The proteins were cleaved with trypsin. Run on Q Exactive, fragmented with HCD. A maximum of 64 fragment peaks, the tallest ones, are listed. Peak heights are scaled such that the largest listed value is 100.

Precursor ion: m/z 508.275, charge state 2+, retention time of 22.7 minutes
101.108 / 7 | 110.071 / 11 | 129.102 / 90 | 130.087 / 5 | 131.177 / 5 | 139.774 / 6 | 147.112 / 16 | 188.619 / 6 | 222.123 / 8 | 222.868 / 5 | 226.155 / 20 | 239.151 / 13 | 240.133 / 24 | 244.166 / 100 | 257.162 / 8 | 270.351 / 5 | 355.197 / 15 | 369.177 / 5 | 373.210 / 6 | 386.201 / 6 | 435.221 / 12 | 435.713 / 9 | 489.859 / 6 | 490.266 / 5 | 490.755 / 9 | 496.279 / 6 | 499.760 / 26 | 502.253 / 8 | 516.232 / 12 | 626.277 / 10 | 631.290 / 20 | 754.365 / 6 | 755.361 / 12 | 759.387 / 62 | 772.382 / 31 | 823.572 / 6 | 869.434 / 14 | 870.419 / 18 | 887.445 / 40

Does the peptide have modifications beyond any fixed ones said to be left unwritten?
No.

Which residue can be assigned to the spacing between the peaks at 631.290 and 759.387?
The two peaks differ by 128.097; this matches lysine (K), residue mass 128.095.

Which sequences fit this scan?
- KQKEEEPK	99%

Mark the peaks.
147.11 → y1
244.17 → y2
373.21 → y3
502.25 → y4
631.29 → y5
759.39 → y6
887.45 → y7
257.16 → b2
772.38 → b6
869.43 → b7
435.22 → b7++
129.10 → y1-H2O
130.09 → y1-NH3
226.16 → y2-H2O
355.20 → y3-H2O
870.42 → y7-NH3
435.71 → y7-NH3++
239.15 → b2-H2O
240.13 → b2-NH3
754.37 → b6-H2O
755.36 → b6-NH3
101.11 → a1
499.76 → precursor-NH3++
386.20 → int. QKE
516.23 → int. KEEE

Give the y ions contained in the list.
y1, y2, y3, y4, y5, y6 and y7.

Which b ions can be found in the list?
b2, b6 and b7.

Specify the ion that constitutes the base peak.
The ion at m/z 244.166 is y2, corresponding to the last 2 residues (PK), charge 1+.